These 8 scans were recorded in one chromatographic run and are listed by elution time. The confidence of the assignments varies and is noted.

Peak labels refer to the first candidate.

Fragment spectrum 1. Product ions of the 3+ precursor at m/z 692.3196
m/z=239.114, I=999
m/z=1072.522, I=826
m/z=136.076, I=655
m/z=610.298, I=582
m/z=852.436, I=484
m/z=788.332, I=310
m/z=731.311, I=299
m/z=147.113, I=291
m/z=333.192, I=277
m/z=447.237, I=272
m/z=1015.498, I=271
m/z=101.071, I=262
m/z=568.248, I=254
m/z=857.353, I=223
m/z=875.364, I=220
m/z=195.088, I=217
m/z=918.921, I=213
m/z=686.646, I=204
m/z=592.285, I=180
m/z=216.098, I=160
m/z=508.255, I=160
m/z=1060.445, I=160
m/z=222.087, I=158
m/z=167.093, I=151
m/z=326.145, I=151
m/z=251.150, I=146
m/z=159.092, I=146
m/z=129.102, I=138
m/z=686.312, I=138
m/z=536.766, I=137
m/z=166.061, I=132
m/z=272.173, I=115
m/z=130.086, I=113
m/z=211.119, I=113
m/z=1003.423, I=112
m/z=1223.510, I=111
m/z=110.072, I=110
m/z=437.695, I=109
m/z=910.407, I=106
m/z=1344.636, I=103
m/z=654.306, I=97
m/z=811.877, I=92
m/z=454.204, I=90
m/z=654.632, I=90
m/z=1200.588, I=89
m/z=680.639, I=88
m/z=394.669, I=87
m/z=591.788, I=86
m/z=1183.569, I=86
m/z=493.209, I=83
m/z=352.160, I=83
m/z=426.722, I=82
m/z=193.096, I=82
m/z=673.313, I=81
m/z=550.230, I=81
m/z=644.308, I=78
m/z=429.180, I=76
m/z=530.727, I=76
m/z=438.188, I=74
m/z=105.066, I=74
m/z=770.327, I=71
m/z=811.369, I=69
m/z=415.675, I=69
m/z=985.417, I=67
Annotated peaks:
  239.114 b2
  136.076 imm(Y)
  788.332 b8
  731.311 b7
  101.071 imm(Q)
  568.248 b6
  857.353 b9-H2O
  875.364 b9
  686.646 p-NH3+++
  216.098 internal SQ
  1060.445 b11
  326.145 b3
  159.092 imm(W)
  211.119 a2
  1003.423 b10
  1223.510 b12
  110.072 imm(H)
  454.204 b4
  394.669 b8++
  1183.569 y9-NH3
  429.180 b9-H2O++
  530.727 b11++
  438.188 b9++
  770.327 b8-H2O
  985.417 b10-H2O
Candidate: THSQGGYGSQGYKYN[+0.9840]WKL (90%)
Modified residues: deamidation on N15; Monoisotopic mass: 2073.9545 Da; Taxon: Homo sapiens; Precursor neutral mass: 2073.937 Da

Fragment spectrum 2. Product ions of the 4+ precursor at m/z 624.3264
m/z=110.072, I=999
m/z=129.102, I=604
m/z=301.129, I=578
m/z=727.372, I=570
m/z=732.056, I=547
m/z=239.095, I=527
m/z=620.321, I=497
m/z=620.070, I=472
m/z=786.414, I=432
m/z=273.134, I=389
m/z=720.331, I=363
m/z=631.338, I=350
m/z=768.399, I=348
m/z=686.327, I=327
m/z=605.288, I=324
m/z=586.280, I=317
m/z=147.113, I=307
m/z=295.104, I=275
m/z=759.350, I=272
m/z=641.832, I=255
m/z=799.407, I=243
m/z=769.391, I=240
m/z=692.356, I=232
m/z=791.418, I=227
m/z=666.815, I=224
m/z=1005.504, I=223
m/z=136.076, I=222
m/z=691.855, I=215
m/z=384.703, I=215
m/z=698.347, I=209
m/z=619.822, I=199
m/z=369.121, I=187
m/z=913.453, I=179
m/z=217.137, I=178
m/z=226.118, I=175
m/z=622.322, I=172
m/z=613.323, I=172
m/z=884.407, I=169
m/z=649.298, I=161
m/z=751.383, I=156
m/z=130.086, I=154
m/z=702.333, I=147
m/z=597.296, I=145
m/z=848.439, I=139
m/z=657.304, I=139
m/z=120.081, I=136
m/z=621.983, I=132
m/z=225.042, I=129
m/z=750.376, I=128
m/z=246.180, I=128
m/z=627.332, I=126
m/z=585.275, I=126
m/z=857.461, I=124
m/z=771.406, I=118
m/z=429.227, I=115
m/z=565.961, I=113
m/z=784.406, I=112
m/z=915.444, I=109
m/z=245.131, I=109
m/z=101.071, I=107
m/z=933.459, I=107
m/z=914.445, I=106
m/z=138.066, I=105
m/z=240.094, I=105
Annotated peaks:
  110.072 imm(H)
  301.129 b2
  727.372 y14++
  732.056 y22+++
  620.321 p-NH3++++ M+1
  620.070 p-NH3++++
  786.414 y23+++
  273.134 a2
  686.327 b7
  799.407 b8
  692.356 y13++ M+1
  791.418 y15++
  136.076 imm(Y)
  691.855 y13++
  698.347 b14-H2O++
  619.822 p-H2O++++
  913.453 b9
  848.439 y16++
  627.332 y12++
  771.406 a8
  565.961 y16+++
Candidate: HYGGLTGLNKAETAAKHGEAQ[+0.9840]VKI (90%)
Modified residues: deamidation on Q21; Monoisotopic mass: 2493.2976 Da; Precursor neutral mass: 2493.276 Da

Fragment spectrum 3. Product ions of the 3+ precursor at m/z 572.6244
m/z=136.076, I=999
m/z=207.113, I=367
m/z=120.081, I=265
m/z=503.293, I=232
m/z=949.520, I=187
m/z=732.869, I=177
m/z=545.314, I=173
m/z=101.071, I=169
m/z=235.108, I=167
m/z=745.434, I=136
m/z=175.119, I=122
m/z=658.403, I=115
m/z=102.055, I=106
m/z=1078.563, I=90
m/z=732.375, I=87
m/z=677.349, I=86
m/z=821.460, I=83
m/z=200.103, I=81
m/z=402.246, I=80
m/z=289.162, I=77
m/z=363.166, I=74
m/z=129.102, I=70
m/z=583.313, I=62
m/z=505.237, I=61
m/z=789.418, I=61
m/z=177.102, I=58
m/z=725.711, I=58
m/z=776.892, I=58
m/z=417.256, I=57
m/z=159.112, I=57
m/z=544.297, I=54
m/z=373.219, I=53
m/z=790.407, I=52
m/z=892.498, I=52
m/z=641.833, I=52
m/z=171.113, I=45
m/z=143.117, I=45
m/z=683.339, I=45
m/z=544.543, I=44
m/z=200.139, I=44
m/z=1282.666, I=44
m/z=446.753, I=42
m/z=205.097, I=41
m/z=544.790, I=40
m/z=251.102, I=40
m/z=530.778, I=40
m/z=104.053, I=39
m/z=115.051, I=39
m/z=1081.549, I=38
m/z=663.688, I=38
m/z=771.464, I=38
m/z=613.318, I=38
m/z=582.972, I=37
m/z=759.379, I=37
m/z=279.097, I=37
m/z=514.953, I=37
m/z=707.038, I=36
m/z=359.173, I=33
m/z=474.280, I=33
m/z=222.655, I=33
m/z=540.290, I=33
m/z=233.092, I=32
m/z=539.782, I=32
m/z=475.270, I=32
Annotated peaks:
  136.076 imm(Y)
  207.113 a2
  120.081 imm(F)
  949.520 y8
  732.869 y13-NH3++
  235.108 b2
  745.434 y6
  1078.563 y9
  732.375 y13-H2O++
  677.349 y12++
  363.166 b3
  776.892 y14++
  892.498 y7
  641.833 y11++
  1282.666 y11
  446.753 y7++
  205.097 internal GF
  530.778 y9-H2O++
  613.318 y10++
  539.782 y9++
  475.270 y8++
Candidate: YAQAGFEGFKTLN[+0.9840]RI (90%)
Modified residues: deamidation on N13; Monoisotopic mass: 1714.8679 Da; Taxon: Homo sapiens; Precursor neutral mass: 1714.851 Da

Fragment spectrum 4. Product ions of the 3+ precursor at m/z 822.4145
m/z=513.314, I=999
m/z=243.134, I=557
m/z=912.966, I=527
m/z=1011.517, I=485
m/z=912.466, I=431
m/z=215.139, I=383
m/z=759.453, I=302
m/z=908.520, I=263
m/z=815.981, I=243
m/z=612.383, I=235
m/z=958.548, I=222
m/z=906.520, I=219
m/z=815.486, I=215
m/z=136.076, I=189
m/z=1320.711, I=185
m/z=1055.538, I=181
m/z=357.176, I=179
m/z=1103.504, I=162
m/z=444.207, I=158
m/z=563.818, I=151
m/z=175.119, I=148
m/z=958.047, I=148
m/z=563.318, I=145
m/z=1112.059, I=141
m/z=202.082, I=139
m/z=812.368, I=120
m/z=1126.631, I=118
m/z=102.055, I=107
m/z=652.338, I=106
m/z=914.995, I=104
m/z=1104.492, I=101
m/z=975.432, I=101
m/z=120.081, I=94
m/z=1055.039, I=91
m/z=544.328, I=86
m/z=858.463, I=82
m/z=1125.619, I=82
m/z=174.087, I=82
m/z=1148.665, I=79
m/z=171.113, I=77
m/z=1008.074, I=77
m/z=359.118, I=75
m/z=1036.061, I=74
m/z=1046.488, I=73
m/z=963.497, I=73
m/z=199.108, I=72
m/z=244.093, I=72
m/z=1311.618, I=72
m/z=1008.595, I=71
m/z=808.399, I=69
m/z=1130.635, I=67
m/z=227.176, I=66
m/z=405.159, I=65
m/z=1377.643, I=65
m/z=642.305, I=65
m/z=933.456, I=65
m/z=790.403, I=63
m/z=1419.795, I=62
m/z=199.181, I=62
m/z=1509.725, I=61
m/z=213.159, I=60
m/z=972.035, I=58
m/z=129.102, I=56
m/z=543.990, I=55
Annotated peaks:
  243.134 b2
  912.966 y15++ M+1
  1011.517 y17++
  912.466 y15++
  215.139 a2
  1320.711 y11
  1055.538 y18++ M+1
  357.176 b3
  444.207 b4
  1112.059 y19++
  102.055 imm(E)
  120.081 imm(F)
  1055.039 y18++
  1148.665 y9
  405.159 internal PFC[+57.0215]
  642.305 b6
  790.403 y13++
  1419.795 y12
Candidate: IENSPTPFC[+57.0215]VGDKFFVPLQ[+0.9840]RL (90%)
Modified residues: carbamidomethylation on C9 and deamidation on Q19; Monoisotopic mass: 2464.2461 Da; Taxon: Homo sapiens; Precursor neutral mass: 2464.222 Da

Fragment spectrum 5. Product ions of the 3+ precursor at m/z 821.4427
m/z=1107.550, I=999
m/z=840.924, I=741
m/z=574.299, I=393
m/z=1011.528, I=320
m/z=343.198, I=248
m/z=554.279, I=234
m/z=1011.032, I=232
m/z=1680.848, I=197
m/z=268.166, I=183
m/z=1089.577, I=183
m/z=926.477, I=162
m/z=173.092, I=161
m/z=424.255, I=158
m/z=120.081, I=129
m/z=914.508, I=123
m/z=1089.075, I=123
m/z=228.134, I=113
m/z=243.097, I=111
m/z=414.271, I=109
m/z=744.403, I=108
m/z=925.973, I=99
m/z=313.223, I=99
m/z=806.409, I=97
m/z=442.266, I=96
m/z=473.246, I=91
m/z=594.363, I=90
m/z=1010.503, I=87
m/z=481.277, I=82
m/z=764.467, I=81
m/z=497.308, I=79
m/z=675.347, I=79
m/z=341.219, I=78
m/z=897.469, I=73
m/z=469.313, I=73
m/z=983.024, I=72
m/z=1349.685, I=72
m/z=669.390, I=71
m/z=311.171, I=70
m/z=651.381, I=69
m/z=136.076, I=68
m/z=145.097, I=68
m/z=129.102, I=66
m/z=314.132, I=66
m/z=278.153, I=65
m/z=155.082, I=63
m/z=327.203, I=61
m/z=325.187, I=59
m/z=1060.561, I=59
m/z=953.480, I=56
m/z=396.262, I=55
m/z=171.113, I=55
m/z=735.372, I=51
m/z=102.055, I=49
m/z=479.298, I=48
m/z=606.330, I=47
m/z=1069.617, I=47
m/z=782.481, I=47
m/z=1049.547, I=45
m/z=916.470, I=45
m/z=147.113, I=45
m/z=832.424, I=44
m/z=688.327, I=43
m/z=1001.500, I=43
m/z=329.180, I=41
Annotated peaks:
  840.924 y15++
  574.299 y5-H2O
  1011.528 y19++ M+1
  343.198 b4
  1011.032 y19++
  1680.848 y15
  268.166 b3-H2O
  1089.577 y21++ M+1
  926.477 y17++ M+1
  173.092 b2
  424.255 b5-H2O
  120.081 imm(F)
  1089.075 y21++
  228.134 internal GLG
  414.271 a5
  925.973 y17++
  442.266 b5
  594.363 b7-H2O
  481.277 b6-H2O
  764.467 b9-H2O
  675.347 y12++
  341.219 internal GLGL
  897.469 y16++
  1349.685 y12
  669.390 b8
  311.171 internal QSL-H2O
  651.381 b8-H2O
  145.097 a2
  155.082 b2-H2O
  327.203 internal IGVG
  325.187 b4-H2O
  1060.561 y20++
  171.113 internal IG
  102.055 imm(E)
  782.481 b9
  329.180 internal QSL
Candidate: ATIGVGLGLPSFKPGFAEQSLMKN (90%)
Modified residues: none; Monoisotopic mass: 2461.3039 Da; Taxon: Homo sapiens; Precursor neutral mass: 2461.306 Da

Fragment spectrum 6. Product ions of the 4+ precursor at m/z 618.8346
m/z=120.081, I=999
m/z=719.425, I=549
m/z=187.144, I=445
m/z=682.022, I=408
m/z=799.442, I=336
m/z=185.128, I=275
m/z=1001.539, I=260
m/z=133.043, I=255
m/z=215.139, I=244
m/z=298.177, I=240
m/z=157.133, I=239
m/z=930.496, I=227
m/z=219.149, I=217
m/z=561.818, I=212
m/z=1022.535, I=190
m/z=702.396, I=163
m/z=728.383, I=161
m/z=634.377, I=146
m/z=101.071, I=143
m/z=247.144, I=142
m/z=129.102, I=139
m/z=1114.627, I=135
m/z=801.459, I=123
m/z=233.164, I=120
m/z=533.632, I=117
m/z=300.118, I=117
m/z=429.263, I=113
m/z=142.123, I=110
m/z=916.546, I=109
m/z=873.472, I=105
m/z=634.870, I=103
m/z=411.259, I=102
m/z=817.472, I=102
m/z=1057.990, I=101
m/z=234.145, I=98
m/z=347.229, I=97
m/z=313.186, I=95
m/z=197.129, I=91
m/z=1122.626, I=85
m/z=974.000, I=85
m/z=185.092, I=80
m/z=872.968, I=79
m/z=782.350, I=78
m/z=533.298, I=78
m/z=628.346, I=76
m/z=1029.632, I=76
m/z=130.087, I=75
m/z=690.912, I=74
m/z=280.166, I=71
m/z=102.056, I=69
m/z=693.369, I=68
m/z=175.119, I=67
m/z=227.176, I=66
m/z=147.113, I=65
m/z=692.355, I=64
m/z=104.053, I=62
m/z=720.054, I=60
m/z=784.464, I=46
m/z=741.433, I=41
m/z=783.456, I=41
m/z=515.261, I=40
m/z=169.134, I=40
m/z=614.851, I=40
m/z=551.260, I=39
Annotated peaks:
  120.081 imm(F)
  719.425 y13++
  187.144 a2
  682.022 y18+++
  799.442 y14++
  133.043 imm(C(cam))
  215.139 b2
  298.177 b3-H2O
  930.496 y16++
  1022.535 y18++
  728.383 b7
  634.377 y11++
  533.632 y14+++ M+1
  300.118 internal PSD
  429.263 b4
  916.546 y8
  873.472 y15++ M+1
  411.259 b4-H2O
  817.472 y7
  197.129 b2-H2O
  974.000 y17++
  185.092 internal PS
  872.968 y15++
  533.298 y14+++
  1029.632 y9
  690.912 y12++
Candidate: LTTLPSDFC[+57.0215]GLTHLVKLDLSKN (99%)
Modified residues: carbamidomethylation on C9; Monoisotopic mass: 2471.3094 Da; Taxon: Homo sapiens; Precursor neutral mass: 2471.309 Da

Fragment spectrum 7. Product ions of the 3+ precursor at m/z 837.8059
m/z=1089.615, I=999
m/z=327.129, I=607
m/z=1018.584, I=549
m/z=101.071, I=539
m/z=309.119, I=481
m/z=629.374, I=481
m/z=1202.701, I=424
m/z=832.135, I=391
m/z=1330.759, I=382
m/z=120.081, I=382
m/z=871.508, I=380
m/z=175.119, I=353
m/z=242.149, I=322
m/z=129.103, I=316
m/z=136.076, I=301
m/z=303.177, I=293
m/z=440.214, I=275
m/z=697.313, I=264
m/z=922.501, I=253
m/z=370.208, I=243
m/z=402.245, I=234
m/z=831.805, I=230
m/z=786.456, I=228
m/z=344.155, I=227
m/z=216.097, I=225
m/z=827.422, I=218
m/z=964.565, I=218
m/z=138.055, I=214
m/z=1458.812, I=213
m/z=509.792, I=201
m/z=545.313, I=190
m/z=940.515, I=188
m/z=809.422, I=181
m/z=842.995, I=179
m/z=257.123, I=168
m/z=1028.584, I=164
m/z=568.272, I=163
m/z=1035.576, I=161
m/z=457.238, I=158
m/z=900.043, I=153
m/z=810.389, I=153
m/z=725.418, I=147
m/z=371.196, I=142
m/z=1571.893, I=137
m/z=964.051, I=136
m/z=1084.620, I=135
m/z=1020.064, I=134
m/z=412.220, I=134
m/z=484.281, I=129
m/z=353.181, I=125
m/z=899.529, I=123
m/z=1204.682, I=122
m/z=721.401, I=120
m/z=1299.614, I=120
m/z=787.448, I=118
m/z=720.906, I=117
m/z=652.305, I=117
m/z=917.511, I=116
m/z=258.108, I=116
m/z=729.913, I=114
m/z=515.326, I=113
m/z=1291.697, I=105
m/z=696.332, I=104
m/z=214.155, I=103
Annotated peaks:
  1089.615 y9
  327.129 b3-NH3
  1018.584 y8
  101.071 a1
  629.374 y5
  1202.701 y10
  832.135 p-NH3+++
  1330.759 y11
  120.081 imm(F)
  871.508 y7
  242.149 internal QL
  440.214 b4-NH3
  697.313 b6-NH3
  922.501 b8-H2O
  370.208 internal QLQ
  831.805 p-H2O+++
  786.456 y13++
  344.155 b3
  216.097 b2
  827.422 b7
  1458.812 y12
  509.792 y8++
  545.313 y9++
  940.515 b8
  809.422 b7-H2O
  842.995 y14++
  257.123 internal QQ
  568.272 b5-NH3
  1035.576 b9-H2O
  457.238 b4
  810.389 b7-NH3
  1571.893 y13
  964.051 y16++
  1084.620 y18++
  899.529 y15++
  721.401 y12-NH3++
  258.108 internal QE
  729.913 y12++
  1291.697 b11-H2O
  696.332 b6-H2O
  214.155 internal QL-CO
Candidate: QSQLQELILQQIAFKNLVQRN (99%)
Modified residues: none; Monoisotopic mass: 2510.3969 Da; Taxon: Homo sapiens; Precursor neutral mass: 2510.396 Da

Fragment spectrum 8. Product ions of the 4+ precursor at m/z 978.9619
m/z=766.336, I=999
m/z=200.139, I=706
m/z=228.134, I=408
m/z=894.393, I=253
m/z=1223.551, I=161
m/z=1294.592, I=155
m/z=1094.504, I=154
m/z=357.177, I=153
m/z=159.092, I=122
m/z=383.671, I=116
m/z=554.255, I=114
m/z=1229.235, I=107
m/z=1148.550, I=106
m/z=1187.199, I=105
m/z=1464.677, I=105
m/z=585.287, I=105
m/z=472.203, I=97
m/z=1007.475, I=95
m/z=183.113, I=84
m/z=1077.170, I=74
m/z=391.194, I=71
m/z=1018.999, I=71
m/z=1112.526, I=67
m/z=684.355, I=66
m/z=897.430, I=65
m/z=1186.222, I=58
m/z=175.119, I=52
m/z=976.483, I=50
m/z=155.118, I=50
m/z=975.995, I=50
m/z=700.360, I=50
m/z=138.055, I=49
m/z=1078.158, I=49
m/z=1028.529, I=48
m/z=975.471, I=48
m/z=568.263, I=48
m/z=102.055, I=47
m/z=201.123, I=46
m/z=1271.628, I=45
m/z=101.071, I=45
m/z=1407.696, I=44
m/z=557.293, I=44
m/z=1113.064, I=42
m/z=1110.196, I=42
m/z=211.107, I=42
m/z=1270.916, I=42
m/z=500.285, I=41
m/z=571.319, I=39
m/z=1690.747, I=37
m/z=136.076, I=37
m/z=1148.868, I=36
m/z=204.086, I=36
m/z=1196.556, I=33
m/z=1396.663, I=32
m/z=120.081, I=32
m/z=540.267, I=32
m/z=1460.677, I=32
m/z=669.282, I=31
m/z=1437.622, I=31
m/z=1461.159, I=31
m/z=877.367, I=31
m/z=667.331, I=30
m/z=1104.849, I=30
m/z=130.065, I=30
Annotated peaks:
  200.139 a2
  228.134 b2
  357.177 b3
  159.092 imm(W)
  585.287 b5
  472.203 b4
  1007.475 y8
  684.355 b6
  897.430 b8-NH3
  568.263 b5-NH3
  102.055 imm(E)
  101.071 imm(Q)
  557.293 a5
  211.107 b2-NH3
  1690.747 b15
  136.076 imm(Y)
  1196.556 b22++
  1396.663 b26++
  120.081 imm(F)
  667.331 y5
Candidate: NLEDLVTEYHGNFSAWSGVSKGLAESLQPDYSERL at M+1 (70%); else NLEDLVTEYHGNFSAWSGVSKGLAESLQ[+0.9840]PDYSERL (10%); else NLEDLVTEYHGN[+0.9840]FSAWSGVSKGLAESLQPDYSERL (5%)
Taxon: Homo sapiens; Precursor neutral mass: 3911.818 Da (M+1 peak)

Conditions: The sample was sourced from Homo sapiens. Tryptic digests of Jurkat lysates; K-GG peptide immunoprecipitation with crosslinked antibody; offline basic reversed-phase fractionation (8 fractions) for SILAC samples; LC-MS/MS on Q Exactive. Sample details: extract: K-GG peptide immunoprecipitation; dose: 5 mg protein input. MS2 fragmentation method: HCD.